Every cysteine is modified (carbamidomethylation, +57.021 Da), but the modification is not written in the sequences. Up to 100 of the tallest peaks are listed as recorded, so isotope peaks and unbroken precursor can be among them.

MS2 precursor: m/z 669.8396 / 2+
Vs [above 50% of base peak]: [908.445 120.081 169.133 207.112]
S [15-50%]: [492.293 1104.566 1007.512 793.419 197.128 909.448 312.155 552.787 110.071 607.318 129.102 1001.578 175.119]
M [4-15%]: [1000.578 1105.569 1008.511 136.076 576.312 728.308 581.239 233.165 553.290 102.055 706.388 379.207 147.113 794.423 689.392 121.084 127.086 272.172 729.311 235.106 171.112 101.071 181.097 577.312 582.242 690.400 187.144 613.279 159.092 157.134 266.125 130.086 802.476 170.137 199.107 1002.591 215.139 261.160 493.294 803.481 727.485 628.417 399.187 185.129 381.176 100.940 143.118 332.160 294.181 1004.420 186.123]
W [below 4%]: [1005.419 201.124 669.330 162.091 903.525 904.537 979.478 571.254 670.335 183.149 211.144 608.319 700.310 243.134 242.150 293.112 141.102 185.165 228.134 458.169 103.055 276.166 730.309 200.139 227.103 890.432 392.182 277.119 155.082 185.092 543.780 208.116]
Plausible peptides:
  SFPVDSVDIGFR (high, 99%)
Mods: none | Formula: C61H91N15O19 | Theoretical neutral mass: 1337.6616 Da | Precursor mass error: +2.3 ppm | Matched intensity: 64% | Backbone bonds with an ion: 9 of 11 | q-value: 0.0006 | Source protein: Auxilin (Dnajc6, Q80TZ3) | Measured neutral mass: 1337.665 Da | Cleavage: one end was not made by the enzyme
Identified fragments: 908.445 (y_8), 120.081 (imm(F)), 169.133 (internal PV-28), 207.112 (a_2), 492.293 (y_4), 1104.566 (y_10), 1007.512 (y_9), 793.419 (y_7), 197.128 (internal PV), 909.448 (y_8 iso1), 312.155 (internal PVD), 552.787 (y_10(2+)), 607.318 (y_5), 175.119 (y_1), 1105.569 (y_10 iso1), 1008.511 (y_9 iso1), 553.290 (y_10(2+) iso1), 706.388 (y_6), 379.207 (y_3), 794.423 (y_7 iso1), 121.084 (imm(F) iso1), 235.106 (b_2), 171.112 (internal IG), 613.279 (internal PVDSVD), 170.137 (internal PV-28 iso1), 493.294 (y_4 iso1), 399.187 (internal PVDS), 143.118 (internal IG-28), 332.160 (b_3), 608.319 (y_5 iso1), 890.432 (y_8-18), 543.780 (y_10-18(2+)), 208.116 (a_2 iso1)

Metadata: The sample was taken from Mus musculus. Experimental condition: genotype: wild type. Proteins were subjected to digestion with trypsin. MS/MS on Q Exactive Plus, fragmentation by HCD.